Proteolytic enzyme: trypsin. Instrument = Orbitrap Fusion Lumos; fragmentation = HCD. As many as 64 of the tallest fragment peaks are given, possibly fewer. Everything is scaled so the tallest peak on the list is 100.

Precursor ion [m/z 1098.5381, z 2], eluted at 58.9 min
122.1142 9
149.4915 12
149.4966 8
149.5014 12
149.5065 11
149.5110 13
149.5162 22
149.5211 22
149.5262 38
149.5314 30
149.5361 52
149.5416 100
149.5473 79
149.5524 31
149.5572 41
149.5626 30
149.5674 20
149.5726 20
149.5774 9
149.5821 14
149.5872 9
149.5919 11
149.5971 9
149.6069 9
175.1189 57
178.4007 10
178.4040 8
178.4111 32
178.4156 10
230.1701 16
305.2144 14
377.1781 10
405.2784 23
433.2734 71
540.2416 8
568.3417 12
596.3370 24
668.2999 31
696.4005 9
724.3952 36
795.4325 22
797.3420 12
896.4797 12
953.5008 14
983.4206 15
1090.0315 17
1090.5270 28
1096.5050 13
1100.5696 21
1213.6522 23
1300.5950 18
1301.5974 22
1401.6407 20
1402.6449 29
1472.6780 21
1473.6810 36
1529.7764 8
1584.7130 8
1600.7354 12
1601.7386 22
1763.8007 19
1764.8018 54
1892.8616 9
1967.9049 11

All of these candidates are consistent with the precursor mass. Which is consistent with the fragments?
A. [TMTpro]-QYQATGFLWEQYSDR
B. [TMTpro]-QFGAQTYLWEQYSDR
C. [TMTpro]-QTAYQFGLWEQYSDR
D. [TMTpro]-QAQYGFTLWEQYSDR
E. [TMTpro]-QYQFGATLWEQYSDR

Which one? A, [TMTpro]-QYQATGFLWEQYSDR. Count of matched b and y ions: 20 for A, 11 for B, 13 for C, 13 for D and 15 for E.

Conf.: secure
Peak assignments:
175.1189: y1
305.2144: intact tag
377.1781: y3
405.2784: a1
433.2734: b1
540.2416: y4
568.3417: a2
596.3370: b2
668.2999: y5
696.4005: a3
724.3952: b3
795.4325: b4
797.3420: y6
896.4797: b5
953.5008: b6
983.4206: y7
1090.0315: prec-NH3²⁺
1090.5270: prec-NH3²⁺+i
1096.5050: y8
1100.5696: b7
1213.6522: b8
1300.5950: y10
1301.5974: y10+i
1401.6407: y11
1402.6449: y11+i
1472.6780: y12
1473.6810: y12+i
1600.7354: y13
1601.7386: y13+i
1763.8007: y14